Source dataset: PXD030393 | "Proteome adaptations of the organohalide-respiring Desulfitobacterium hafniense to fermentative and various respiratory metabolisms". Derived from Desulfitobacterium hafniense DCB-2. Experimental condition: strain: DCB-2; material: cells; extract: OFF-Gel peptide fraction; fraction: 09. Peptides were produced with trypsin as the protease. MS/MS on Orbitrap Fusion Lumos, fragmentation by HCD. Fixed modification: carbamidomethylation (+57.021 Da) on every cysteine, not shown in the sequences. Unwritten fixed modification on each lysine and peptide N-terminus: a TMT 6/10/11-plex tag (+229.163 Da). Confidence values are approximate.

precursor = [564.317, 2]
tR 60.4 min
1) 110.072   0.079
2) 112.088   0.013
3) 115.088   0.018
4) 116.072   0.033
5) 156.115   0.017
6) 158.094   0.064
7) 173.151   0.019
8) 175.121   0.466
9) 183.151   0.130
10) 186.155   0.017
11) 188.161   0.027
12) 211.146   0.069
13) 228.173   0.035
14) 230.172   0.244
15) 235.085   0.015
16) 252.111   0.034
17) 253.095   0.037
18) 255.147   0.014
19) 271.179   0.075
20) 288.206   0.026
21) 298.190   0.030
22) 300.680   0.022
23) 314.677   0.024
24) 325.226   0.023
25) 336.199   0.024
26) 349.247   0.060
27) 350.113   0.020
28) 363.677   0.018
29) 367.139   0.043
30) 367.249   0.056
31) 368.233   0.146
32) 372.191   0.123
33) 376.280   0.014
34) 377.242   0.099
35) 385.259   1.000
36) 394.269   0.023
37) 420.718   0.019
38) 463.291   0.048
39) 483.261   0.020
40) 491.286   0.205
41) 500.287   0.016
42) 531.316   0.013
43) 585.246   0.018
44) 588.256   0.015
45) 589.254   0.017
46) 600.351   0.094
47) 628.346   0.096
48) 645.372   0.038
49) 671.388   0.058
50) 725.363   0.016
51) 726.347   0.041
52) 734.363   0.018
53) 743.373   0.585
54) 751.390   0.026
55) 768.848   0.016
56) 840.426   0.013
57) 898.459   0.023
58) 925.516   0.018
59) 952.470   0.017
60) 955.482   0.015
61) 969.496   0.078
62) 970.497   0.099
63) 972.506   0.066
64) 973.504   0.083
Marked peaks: y1 +R = 175.121, y2 +L = 288.206, y3 +P = 385.259, y4 +D = 500.287, y6 +NH = 751.390, b1 +F = 377.242, b2 +N = 491.286, b3 +H = 628.346, b4 +D = 743.373, b4^2+ = 372.191, b5 +P = 840.426, b5^2+ = 420.718, y1-17 = 158.094, y2-17 = 271.179, y3-18 = 367.249, y3-17 = 368.233, y4-17 = 483.261, y6-17 = 734.363, b4-18 = 725.363, b4-17 = 726.347, b4-17^2+ = 363.677, a1 = 349.247, a2 = 463.291, a3 = 600.351, internal PL-28 = 183.151, internal PL = 211.146, internal NH = 252.111, internal HD = 253.095, internal NHD = 367.139, Imm-H = 110.072, Imm-R-17 = 112.088, tag ion = 230.172
First choice: FNHDPLR
Confidence: 99%
Theoretical neutral mass: 1126.6086 Da
Cleavages seen: 6 of 6
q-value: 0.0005
Protein match: SsrA-binding protein (smpB, B8FXV6)
Location: 74-80
Species: Desulfitobacterium hafniense
Observed mass: 1126.619 Da